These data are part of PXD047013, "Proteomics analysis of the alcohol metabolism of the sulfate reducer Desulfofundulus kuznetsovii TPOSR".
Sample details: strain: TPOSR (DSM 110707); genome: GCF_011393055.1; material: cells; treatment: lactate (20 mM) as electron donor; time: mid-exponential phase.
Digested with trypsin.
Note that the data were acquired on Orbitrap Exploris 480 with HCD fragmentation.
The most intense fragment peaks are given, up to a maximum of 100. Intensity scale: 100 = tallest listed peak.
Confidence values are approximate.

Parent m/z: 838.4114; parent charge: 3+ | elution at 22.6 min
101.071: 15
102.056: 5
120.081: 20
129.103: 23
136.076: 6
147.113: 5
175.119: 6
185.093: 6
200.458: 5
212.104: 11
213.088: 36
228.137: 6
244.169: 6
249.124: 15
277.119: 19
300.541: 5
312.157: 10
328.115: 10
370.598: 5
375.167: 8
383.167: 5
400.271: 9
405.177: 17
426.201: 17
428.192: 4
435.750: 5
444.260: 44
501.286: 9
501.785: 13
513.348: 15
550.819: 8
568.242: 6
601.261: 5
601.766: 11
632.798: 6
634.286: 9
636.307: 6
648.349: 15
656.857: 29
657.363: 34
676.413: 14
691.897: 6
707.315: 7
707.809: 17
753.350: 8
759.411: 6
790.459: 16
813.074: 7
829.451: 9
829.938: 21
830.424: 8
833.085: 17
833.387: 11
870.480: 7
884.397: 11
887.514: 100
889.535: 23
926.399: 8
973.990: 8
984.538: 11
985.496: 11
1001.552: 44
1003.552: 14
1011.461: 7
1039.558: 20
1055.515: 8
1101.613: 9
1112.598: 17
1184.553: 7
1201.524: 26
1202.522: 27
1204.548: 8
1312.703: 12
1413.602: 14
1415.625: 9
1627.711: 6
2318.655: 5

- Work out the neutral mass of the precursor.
  The value is 2512.212 Da, the product of (m/z − 1.00728) and 3.

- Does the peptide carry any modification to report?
  Modifications to report: none.

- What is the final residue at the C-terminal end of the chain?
  Lysine, written K.

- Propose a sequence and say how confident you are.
  #1 FEQYKGMTTDPDVNPNYIRPK | confident, 99%

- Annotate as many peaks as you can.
  y7 (887.514), y7²⁺ (444.260), y8 (1001.552), internal-DP (213.088), y11²⁺ 13C (657.363), y11²⁺ (656.857), b10 13C (1202.522), b10 (1201.524), y1-H2O (129.103), imm. F (120.081), b2 (277.119), internal-PDVN (426.201), b3 (405.177), y6 (790.459), imm. Q (101.071), y11-NH3²⁺ (648.349), a2 (249.124), y4 (513.348), b12 (1413.602), y5 (676.413), y11 (1312.703), y8-NH3 (984.538), b7 (884.397), internal-NP (212.104), internal-DPD (328.115), internal-PDV (312.157), y8²⁺ (501.286), y3 (400.271), internal-PNY (375.167), b6 (753.350), y9²⁺ (550.819), y7-NH3 (870.480), b12²⁺ (707.315), imm. Y (136.076), b4 (568.242), y2 (244.169), internal-DP-CO (185.093), y1 (147.113), b10²⁺ (601.261), y7-NH3²⁺ (435.750), imm. E (102.056)